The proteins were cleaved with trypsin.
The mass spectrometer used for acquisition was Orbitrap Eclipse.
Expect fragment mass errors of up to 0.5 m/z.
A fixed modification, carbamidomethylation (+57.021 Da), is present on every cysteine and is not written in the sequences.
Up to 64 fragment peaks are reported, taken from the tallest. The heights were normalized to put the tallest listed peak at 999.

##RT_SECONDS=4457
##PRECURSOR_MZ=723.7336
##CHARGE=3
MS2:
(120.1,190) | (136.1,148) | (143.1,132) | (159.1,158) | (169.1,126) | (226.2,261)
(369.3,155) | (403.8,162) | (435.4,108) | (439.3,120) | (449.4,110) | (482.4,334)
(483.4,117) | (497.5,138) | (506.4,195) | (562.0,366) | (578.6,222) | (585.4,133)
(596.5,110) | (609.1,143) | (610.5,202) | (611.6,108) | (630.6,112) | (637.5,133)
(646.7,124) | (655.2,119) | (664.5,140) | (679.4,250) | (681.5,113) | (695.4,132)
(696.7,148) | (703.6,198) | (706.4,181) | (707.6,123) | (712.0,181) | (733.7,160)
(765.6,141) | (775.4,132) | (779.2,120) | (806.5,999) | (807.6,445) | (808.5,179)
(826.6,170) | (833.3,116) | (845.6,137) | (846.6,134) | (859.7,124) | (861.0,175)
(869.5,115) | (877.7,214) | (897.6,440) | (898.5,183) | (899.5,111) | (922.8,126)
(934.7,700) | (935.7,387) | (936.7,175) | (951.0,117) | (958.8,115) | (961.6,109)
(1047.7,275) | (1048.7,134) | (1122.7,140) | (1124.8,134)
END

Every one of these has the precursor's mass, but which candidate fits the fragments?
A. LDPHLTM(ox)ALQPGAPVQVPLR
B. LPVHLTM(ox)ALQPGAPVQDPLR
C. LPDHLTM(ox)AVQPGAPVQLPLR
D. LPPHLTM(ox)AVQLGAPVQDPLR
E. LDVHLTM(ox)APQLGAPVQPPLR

Best fit: E
Matched b and y ions stand at 6 for A, 4 for B, 8 for C, 7 for D and 17 for E.

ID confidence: very high
Assignments:
ion	m/z
y(7)	806.5
y(9)	934.7
y(7) 13C	807.6
b(8)	897.6
y(9) 13C	935.7
b(10)^2	562.0
y(4)	482.4
y(10)	1047.7
b(5)	578.6
y(8)	877.7
y(5)	610.5
b(8) 13C	898.5
b(7)	826.6
y(7)^2	403.8
b(10)	1122.7
y(10) 13C	1048.7
y(4) 13C	483.4
b(8)^2	449.4